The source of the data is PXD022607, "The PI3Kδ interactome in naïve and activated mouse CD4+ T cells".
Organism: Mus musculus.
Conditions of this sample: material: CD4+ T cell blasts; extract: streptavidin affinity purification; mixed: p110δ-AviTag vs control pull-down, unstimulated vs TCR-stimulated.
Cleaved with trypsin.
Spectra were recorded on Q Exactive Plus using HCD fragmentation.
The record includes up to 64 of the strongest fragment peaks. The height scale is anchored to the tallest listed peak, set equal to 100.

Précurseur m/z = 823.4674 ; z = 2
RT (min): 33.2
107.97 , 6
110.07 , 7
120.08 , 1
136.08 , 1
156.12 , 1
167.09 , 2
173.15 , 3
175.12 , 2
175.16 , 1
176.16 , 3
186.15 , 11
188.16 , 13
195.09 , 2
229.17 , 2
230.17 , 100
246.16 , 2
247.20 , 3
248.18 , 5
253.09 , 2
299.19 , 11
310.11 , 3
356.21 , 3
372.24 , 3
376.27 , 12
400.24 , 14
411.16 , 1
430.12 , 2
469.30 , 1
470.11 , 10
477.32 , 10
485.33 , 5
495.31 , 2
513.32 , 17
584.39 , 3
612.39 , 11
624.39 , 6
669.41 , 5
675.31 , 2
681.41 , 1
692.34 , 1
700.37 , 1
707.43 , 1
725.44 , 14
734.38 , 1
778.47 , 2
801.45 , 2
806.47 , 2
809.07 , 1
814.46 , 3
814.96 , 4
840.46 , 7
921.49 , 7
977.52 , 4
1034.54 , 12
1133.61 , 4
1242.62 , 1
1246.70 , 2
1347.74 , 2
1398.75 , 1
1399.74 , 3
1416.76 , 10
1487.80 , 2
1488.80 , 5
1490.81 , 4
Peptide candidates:
1. (tmt)-S(-h2o)TLVGHDTFTK(tmt)	90%
Mods: a TMT 6/10/11-plex tag on the N-terminus, dehydration on S1 and a TMT 6/10/11-plex tag on K11 | Elemental formula: C69[13C]8H122N16[15N]2O21 | Calculated monoisotopic mass: 1644.9241 Da | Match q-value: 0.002 | Source protein: Streptavidin (P22629) | Precursor neutral mass: 1644.920 Da
Ions assigned: 230.17 cleaved tag, 513.32 b3, 725.44 y4, 400.24 b2, 1034.54 y7, 376.27 y1, 299.19 b1, 612.39 b4, 477.32 y2, 840.46 y5, 110.07 imm H, 921.49 b7, 624.39 y3, 669.41 b5, 485.33 a3, 977.52 y6, 814.96 precursor-H2O 2+ isotope, 1133.61 y8, 814.46 precursor-H2O 2+, 310.11 int(GHD), 372.24 a2, 584.39 a4, 253.09 int(HD), 195.09 int(GH), 778.47 a6, 806.47 b6, 167.09 int(GH-CO), 1246.70 y9, 1347.74 y10, 495.31 b3-H2O, 120.08 imm F, 707.43 y4-H2O, 411.16 int(GHDT)